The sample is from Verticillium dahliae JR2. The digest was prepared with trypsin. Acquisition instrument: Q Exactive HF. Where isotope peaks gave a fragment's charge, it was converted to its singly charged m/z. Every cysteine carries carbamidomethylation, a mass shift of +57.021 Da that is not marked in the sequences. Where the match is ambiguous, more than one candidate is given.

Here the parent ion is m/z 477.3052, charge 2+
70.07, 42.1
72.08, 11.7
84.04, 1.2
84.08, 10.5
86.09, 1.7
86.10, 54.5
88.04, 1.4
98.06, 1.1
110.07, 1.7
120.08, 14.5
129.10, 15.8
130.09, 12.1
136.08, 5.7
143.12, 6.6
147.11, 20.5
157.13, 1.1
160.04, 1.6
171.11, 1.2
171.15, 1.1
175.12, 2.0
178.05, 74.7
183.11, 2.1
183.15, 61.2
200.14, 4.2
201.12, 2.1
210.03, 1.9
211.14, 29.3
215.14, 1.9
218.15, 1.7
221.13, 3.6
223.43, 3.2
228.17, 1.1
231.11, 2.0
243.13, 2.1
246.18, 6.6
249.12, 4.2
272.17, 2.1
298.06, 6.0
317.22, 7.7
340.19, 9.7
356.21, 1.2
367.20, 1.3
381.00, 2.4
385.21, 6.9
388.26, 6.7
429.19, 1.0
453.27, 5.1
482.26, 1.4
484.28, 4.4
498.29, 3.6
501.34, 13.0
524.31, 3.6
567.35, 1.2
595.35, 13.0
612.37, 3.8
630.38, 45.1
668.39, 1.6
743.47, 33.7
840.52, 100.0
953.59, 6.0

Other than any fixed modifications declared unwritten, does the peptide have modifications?
No, there is none to report.

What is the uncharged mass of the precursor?
952.596 Da, from (m/z − 1.00728) × 2.

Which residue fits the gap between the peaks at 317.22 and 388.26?
The interval measures 71.04 and matches alanine (A), residue mass 71.04.

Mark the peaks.
immonium P 70.07, immonium V 72.08, immonium E-H2O 84.04, immonium K-NH3 84.08, immonium L/I 86.10, y1-H2O 129.10, y1-NH3 130.09, AV-CO internal 143.12, y1 147.11, AV internal 171.11, a2 183.15, b2 211.14, IE-CO internal 215.14, y2-H2O 228.17, IE internal 243.13, y2 246.18, y3 317.22, PIE internal 340.19, EIAA internal 385.21, y4 388.26, b4 453.27, y5 501.34, PIEIA internal 524.31, PIEIAA internal 595.35, y6-H2O 612.37, y6 630.38, y7 743.47, y8 840.52

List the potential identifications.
{"LPIEIAAVK": "99%"}

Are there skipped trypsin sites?
No, none.